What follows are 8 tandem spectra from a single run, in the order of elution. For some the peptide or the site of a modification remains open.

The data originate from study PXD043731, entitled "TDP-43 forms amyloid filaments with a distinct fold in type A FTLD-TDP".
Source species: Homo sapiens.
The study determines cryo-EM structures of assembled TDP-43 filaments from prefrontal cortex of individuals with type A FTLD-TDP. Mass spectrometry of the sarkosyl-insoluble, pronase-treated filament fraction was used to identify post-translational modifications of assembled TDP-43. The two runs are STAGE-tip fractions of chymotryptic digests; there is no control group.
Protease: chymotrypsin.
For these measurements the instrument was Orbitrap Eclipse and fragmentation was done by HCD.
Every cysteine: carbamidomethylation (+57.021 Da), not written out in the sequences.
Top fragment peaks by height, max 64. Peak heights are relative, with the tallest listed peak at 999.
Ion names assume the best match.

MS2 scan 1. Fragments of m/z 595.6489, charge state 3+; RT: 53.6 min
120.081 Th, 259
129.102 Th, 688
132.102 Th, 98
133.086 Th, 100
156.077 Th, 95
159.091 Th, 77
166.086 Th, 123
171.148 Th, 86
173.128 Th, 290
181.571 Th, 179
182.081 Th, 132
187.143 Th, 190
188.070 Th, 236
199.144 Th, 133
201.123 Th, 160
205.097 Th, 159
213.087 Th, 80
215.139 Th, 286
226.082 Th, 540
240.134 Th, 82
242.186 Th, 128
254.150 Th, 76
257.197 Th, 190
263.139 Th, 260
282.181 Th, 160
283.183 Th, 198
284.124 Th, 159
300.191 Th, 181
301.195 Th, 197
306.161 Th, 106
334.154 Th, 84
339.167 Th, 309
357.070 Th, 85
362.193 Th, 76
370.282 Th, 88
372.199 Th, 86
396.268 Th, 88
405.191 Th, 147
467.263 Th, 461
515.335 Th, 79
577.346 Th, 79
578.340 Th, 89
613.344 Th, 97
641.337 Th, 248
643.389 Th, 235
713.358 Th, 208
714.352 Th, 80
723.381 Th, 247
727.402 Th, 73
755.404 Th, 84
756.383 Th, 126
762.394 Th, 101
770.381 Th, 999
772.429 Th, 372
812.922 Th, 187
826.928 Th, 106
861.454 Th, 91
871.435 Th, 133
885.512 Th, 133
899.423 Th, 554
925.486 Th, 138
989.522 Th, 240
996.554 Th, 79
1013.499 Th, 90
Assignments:
- y1, 132.102
- y4, 515.335
- y5, 643.389
- y6, 772.429
- y7, 885.512
- b3, 372.199
- b6, 641.337
- b7, 770.381
- b8, 899.423
- b12^2, 713.358
- b14^2, 826.928
- y6-NH3, 755.404
- y8-H2O, 996.554
- a6, 613.344
Suggested sequence: SQRPTAEELEQRNIL as its M+1 isotope
ID confidence: 99%

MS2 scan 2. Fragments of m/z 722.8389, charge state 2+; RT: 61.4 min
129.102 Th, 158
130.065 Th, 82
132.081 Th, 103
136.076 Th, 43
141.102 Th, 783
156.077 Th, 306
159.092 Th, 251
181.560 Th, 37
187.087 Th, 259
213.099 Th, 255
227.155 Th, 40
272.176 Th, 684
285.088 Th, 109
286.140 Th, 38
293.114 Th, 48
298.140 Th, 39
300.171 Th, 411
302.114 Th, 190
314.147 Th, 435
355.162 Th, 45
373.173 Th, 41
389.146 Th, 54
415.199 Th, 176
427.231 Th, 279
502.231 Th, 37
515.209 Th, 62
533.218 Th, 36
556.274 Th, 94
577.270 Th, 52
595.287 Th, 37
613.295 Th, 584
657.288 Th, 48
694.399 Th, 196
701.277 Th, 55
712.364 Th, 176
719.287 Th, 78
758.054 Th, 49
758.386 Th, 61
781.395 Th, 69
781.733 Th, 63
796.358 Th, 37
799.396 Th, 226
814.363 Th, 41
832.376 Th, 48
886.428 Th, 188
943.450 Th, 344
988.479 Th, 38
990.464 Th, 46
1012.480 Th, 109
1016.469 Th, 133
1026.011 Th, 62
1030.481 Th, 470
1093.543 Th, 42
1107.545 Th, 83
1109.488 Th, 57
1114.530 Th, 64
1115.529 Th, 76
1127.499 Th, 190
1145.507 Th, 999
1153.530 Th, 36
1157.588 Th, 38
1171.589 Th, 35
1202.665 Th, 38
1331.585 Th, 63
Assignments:
- y1, 156.077
- y2, 213.099
- y3, 314.147
- y4, 427.231
- y5, 556.274
- y6, 613.295
- y7, 712.364
- y8, 799.396
- y9, 886.428
- y10, 943.450
- y11, 1030.481
- y12, 1145.507
- y13, 1331.585
- b2, 300.171
- b3, 415.199
- b4, 502.231
- y6-H2O, 595.287
- y11-H2O, 1012.480
- y12-H2O, 1127.499
- y13-H2O^2, 657.288
- a2, 272.176
- int. VGE, 286.140
- int. WD, 302.114
- int. SVGE, 373.173
- int. WDS, 389.146
- immonium W, 159.092
Suggested sequence: LWDSGSSVGEITGH
ID confidence: 99%

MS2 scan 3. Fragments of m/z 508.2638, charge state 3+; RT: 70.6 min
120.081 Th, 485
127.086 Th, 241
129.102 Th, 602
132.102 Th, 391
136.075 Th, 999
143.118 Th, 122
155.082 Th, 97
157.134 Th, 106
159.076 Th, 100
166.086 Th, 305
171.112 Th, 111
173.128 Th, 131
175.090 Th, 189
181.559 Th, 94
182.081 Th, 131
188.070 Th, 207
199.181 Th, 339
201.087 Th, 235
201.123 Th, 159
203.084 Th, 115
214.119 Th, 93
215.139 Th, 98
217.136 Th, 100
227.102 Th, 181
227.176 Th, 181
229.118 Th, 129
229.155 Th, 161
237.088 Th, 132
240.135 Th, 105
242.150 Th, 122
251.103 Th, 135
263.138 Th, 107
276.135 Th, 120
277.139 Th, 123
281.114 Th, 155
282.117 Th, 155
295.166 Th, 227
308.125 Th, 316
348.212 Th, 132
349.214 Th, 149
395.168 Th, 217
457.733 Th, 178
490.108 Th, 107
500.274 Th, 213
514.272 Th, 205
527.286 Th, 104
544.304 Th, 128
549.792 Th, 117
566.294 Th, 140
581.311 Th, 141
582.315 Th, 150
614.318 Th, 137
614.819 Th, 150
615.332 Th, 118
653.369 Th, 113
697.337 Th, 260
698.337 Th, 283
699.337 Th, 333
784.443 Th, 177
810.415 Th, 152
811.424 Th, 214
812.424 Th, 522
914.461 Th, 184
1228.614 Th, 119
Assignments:
- y1, 132.102
- y2, 295.166
- b5, 544.304
- b9, 914.461
- b9^2, 457.733
- b10^2, 514.272
- b11^2, 549.792
- b12^2, 614.318
- b5-NH3, 527.286
- int. GLA, 242.150
- immonium Y, 136.075
- b12^2 iso1, 614.819
Suggested sequence: RKMGAPESGLAEYL as its M+1 isotope
ID confidence: 90%

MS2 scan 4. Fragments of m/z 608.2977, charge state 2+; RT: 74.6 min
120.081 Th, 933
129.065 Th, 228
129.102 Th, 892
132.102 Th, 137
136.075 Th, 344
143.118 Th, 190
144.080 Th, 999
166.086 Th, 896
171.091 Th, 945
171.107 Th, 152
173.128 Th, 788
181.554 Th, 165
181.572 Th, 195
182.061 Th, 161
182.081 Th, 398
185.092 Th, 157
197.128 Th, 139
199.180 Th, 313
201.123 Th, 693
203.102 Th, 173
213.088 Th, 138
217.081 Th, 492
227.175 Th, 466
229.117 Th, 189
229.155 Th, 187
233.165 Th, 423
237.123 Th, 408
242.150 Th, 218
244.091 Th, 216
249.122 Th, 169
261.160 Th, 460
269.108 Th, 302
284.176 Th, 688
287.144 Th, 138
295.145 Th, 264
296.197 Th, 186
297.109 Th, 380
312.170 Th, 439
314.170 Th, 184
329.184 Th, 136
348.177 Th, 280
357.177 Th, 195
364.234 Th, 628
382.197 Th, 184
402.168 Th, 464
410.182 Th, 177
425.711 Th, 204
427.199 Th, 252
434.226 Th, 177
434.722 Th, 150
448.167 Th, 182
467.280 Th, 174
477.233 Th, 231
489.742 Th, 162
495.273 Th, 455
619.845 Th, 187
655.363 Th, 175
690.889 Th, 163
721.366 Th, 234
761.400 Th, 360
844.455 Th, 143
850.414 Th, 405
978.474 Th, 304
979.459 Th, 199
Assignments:
- y1, 166.086
- y2, 237.123
- b2, 227.175
- b3, 364.234
- b4, 495.273
- b6, 721.366
- b7, 850.414
- b7^2, 425.711
- b8, 978.474
- b8^2, 489.742
- a2, 199.180
- a4, 467.280
- immonium F, 120.081
Suggested sequence: LLHMPEEQAF as its M+1 isotope
ID confidence: 99%

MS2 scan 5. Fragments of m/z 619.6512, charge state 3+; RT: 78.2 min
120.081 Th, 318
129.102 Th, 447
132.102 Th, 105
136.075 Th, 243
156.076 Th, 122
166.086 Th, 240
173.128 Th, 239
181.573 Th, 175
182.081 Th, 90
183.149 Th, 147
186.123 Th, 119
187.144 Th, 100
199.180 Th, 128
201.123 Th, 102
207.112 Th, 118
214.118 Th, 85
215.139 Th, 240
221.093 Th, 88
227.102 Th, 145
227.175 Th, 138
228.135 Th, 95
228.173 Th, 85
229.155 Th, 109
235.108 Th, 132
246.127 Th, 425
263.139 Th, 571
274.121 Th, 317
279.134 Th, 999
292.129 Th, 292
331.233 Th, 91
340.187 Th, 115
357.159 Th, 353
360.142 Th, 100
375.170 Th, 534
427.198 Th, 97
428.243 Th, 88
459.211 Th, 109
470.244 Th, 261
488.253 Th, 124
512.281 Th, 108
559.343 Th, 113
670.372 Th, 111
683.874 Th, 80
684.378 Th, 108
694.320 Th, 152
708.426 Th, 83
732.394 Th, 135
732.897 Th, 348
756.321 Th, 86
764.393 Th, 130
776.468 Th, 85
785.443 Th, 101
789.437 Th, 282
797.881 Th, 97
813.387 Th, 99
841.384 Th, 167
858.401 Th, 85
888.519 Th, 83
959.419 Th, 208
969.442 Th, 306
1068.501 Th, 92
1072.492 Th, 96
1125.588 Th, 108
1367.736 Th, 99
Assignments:
- y1, 132.102
- y3, 331.233
- y5, 559.343
- y7, 789.437
- y8, 888.519
- b2, 214.118
- b6, 694.320
- b7, 841.384
- b8, 969.442
- b9, 1068.501
- y6-H2O, 670.372
- a2, 186.123
- a7, 813.387
- immonium F, 120.081
Suggested sequence: NVVHEDFQVTEEVKAL
ID confidence: 99%

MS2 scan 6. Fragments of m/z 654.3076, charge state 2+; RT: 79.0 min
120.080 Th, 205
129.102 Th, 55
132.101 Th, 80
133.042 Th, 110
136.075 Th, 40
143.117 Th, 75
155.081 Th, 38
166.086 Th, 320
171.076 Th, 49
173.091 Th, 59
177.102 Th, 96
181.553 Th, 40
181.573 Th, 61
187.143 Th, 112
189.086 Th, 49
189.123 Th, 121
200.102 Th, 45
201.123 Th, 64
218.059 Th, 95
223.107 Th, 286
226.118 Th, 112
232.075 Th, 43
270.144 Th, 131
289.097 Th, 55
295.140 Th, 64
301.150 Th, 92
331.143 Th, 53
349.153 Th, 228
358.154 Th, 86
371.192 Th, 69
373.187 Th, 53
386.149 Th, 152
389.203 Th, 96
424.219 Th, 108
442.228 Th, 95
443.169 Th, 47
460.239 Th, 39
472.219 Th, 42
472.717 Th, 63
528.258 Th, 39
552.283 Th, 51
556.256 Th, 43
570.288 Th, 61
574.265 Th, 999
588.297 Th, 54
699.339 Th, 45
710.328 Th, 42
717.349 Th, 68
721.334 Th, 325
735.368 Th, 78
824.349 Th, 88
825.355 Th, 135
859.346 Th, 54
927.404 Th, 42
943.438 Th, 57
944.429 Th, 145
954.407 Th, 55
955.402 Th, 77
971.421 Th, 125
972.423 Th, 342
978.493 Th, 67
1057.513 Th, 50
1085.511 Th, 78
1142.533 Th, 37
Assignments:
- y1, 166.086
- y2, 223.107
- b7, 824.349
- b8, 971.421
- b8-NH3, 954.407
- immonium F, 120.080
- b7 iso1, 825.355
- b8-NH3 iso1, 955.402
- b8 iso1, 972.423
Suggested sequence: INTNHEDFIGF as its M+1 isotope
ID confidence: 70%

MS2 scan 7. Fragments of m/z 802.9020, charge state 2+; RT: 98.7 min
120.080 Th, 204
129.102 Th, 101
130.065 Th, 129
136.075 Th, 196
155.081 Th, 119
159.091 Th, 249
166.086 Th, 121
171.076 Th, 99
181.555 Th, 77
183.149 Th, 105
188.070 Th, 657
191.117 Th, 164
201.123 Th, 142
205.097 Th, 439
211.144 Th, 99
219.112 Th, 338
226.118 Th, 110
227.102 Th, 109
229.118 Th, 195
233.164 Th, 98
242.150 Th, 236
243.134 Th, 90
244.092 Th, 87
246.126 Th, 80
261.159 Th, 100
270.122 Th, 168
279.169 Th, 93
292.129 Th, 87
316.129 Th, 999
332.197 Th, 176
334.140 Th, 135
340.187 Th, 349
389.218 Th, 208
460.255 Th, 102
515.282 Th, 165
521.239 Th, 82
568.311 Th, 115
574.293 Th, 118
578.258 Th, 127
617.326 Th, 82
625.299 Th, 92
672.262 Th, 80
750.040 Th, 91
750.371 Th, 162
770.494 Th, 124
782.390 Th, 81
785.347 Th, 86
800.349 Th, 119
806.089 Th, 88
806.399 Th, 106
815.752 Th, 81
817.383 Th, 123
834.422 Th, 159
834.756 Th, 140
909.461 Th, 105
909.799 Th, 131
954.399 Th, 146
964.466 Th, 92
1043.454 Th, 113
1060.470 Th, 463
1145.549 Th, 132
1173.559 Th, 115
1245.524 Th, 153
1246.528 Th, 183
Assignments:
- y4, 521.239
- y5, 578.258
- y10, 1145.549
- b2, 219.112
- b3, 332.197
- b4, 460.255
- y2-H2O, 292.129
- a2, 191.117
- immonium F, 120.080
- immonium Y, 136.075
Suggested sequence: AFIQPEILDGPNQY
ID confidence: 90%

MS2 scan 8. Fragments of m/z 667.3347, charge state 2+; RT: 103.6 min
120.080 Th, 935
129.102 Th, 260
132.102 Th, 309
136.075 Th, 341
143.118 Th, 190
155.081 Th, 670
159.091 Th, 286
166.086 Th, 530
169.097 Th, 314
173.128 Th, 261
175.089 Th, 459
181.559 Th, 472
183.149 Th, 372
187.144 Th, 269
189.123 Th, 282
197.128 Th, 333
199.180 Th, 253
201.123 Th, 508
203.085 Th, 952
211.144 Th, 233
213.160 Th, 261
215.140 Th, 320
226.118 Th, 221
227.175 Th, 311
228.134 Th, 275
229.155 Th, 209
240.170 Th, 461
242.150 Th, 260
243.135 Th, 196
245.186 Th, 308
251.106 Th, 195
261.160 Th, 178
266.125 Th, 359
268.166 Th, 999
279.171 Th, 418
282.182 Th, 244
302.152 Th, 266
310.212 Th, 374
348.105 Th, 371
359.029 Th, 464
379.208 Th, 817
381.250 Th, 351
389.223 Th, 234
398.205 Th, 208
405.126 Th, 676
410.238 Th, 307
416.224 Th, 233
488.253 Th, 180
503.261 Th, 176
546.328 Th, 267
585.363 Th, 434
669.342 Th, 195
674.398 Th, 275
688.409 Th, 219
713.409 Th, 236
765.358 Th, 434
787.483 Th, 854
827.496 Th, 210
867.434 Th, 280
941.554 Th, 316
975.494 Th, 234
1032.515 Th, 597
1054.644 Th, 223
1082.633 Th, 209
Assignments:
- y1, 166.086
- y2, 279.171
- y3, 416.224
- y4, 503.261
- y6, 765.358
- y8, 975.494
- y8^2, 488.253
- y9, 1032.515
- b2, 203.085
- b3, 302.152
- y2-H2O, 261.160
- a2, 175.089
- int. AVG, 228.134
- int. GPI, 268.166
- immonium F, 120.080
Suggested sequence: MAVGPIDFSHLF
ID confidence: 99%